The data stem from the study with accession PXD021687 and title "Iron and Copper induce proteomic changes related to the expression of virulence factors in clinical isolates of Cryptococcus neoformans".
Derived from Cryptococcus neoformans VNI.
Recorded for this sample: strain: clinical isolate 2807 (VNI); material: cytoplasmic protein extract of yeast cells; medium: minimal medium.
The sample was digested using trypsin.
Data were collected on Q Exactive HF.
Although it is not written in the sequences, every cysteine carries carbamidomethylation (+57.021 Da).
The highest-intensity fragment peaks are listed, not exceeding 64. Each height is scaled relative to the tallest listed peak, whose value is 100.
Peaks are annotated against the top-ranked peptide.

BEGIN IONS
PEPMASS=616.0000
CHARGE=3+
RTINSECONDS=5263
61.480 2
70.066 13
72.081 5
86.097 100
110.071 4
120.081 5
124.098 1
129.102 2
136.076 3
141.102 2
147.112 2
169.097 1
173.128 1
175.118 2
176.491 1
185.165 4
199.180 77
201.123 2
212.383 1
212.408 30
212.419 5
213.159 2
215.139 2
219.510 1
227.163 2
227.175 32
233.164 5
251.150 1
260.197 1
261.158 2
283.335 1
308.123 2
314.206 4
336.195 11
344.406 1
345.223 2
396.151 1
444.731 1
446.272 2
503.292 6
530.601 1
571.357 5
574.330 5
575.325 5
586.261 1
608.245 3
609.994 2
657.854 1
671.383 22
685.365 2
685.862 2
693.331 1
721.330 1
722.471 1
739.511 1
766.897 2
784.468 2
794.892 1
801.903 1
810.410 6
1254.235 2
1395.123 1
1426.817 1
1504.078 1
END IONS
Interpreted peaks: {"L/I immonium": 86.10, "a2": 199.18, "b2": 227.18, "y7": 671.38, "P immonium": 70.07, "y7 2+": 336.20, "y15 2+": 810.41, "y5": 503.29, "y6": 574.33, "V immonium": 72.08, "y11 2+": 575.33, "b3": 314.21, "H immonium": 110.07, "Y immonium": 136.08, "y13 2+ isotope": 685.86, "y1": 175.12, "y4": 446.27, "int SYG": 308.12, "int LS": 201.12, "y8": 784.47, "int PA-CO": 141.10, "y3": 345.22, "y13 2+": 685.37, "precursor-H2O 3+": 609.99, "y14 2+": 766.90, "y15-NH3 2+": 801.90, "int PA": 169.10, "int HL": 251.15, "int LS-CO": 173.13}
What it could be:
1) LLSYGYHLDIPAGTAVR | 0.99
Intensity explained: 77% | Bonds covered: 11 of 16 | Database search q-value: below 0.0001 | From protein: Urease (URE1, O13465) | Precursor neutral mass: 1844.978 Da | Order not shown by the fragments: G5-Y6, H7-D9, A15-V16